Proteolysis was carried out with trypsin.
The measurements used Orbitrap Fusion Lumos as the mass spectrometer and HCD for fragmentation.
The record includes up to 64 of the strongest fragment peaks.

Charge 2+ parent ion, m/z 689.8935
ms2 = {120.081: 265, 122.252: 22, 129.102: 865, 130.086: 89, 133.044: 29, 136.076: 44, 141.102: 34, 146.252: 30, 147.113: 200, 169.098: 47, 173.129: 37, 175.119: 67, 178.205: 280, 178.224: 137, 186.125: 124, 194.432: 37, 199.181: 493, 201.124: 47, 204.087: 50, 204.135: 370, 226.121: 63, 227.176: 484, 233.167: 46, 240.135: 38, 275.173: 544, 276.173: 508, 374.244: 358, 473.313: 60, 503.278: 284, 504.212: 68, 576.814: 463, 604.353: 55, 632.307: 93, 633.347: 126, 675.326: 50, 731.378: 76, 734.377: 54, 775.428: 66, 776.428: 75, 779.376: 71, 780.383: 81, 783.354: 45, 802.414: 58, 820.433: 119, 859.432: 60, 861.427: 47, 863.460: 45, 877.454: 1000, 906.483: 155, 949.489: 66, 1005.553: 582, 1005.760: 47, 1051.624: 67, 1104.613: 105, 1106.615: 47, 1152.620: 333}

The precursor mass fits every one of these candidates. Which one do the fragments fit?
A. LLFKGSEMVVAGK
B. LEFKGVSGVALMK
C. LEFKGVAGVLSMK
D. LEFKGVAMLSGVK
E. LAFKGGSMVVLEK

Answer: A
Matched b and y fragment ions: 17 for A, 2 for B, 2 for C, 2 for D and 2 for E.

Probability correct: 0.99
Fragment matches: y9+ (877.45); y1-H2O+ (129.10); b9+ (1005.55); y3+ (275.17); int. FK (276.17); a2+ (199.18); b2+ (227.18); y11++ (576.81); y2+ (204.14); b3+ (374.24); y11+ (1152.62); b9++ (503.28); imm. F (120.08); y1+ (147.11); b8+ (906.48); y12++ (633.35); y2-H2O+ (186.13); y8+ (820.43); b10+ (1104.61); y1-NH3+ (130.09); b7+ (775.43); y9-H2O+ (859.43); y5+ (473.31); y8-H2O+ (802.41); y6+ (604.35)